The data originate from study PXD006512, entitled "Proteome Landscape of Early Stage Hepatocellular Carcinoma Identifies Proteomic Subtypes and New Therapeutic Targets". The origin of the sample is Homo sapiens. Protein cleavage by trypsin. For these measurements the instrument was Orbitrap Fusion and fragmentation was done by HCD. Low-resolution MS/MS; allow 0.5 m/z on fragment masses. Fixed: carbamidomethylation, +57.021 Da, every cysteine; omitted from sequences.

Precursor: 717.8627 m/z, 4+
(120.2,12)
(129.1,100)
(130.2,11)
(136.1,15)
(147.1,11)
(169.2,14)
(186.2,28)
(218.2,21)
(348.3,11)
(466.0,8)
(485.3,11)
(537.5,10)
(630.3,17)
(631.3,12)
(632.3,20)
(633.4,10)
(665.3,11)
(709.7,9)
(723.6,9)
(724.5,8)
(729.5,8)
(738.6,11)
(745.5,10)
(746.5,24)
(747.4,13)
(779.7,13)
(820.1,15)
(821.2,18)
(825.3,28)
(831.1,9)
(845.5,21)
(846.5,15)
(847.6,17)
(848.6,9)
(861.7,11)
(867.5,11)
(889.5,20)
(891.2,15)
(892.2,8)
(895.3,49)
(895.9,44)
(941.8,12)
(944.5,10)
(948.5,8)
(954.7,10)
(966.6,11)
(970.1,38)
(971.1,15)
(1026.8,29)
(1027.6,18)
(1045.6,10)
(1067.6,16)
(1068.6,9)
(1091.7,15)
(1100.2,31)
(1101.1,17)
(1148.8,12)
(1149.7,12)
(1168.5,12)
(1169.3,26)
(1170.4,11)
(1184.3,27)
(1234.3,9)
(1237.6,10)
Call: GKPIHHFLGTSTFSQYTVVDENAVAK and a sodium ion in place of a proton (+21.982 Da), position not fixed by the fragments (90%)
Protein: All-trans-retinol dehydrogenase [NAD(+)] ADH1B (ADH1B, P00325)
Protein positions: 135-160
Species: Homo sapiens
Precursor neutral mass: 2867.422 Da
Labelled peaks: y1-H2O 129.1, y24^3 895.3, y18^2 970.1, y20^2 1100.2, y19^2 1026.8, y22^3 825.3, b2 186.2, b21^2 1184.3, y2 218.2, y15^2 847.6, y10 1067.6, y16^2 891.2, immonium Y 136.1, b15^2 820.1, y21^3 779.7, y21^2 1168.5, immonium F 120.2, y17^2 941.8, y9 966.6, y1 147.1, y8 867.5, y5-NH3 or b9-H2O^2 485.3, y13^2 723.6, y10 M+1 1068.6, y9-H2O 948.5, b8^2 466.0